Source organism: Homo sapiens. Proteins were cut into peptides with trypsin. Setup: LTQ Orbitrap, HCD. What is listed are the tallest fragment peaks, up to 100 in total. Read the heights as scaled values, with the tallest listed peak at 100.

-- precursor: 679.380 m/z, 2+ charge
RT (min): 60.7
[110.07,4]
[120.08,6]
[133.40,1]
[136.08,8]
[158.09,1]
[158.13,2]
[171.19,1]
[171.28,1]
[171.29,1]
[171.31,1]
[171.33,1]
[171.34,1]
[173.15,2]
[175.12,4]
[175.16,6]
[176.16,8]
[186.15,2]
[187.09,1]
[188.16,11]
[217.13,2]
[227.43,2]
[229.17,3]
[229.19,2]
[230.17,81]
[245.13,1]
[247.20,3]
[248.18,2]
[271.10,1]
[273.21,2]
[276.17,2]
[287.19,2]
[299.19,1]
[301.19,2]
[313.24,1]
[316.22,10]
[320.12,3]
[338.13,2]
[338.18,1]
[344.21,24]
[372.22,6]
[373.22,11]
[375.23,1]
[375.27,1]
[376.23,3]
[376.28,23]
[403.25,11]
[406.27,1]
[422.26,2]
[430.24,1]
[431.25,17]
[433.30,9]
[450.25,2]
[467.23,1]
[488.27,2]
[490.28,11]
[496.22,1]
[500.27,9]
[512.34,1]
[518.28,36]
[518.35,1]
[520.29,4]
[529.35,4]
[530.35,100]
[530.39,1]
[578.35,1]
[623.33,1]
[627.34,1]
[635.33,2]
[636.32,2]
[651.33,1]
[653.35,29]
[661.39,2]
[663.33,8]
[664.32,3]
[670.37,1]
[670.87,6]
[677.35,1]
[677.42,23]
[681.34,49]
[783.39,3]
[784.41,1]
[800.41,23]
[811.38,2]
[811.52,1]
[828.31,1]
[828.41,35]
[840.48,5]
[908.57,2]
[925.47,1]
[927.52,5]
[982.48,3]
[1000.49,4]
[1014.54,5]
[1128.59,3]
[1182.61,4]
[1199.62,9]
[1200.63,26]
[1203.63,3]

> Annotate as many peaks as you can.
immonium F at 120.08 | immonium Y at 136.08 | FP-CO internal at 217.13 | cleaved tag at 230.17 | FP internal at 245.13 | a1 at 316.22 | SSY-H2O internal at 320.12 | SSY internal at 338.13 | b1 at 344.21 | y1 at 376.28 | a2 at 403.25 | b2 at 431.25 | y2 at 433.30 | a3 at 490.28 | b3-H2O at 500.27 | y3-H2O at 512.34 | b3 at 518.28 | y3 at 530.35 | a4 at 653.35 | b4-H2O at 663.33 | p-H2O^2 at 670.37 | p-NH3^2 at 670.87 | y4 at 677.42 | b4 at 681.34 | a5 at 800.41 | b5-NH3 at 811.38 | b5 at 828.41 | y5 at 840.48 | b6 at 925.47 | y6 at 927.52 | b7 at 982.48 | y7 at 1014.54

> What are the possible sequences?
[TMT6plex]-NSSYFPGK[TMT6plex]
Match probability: 99%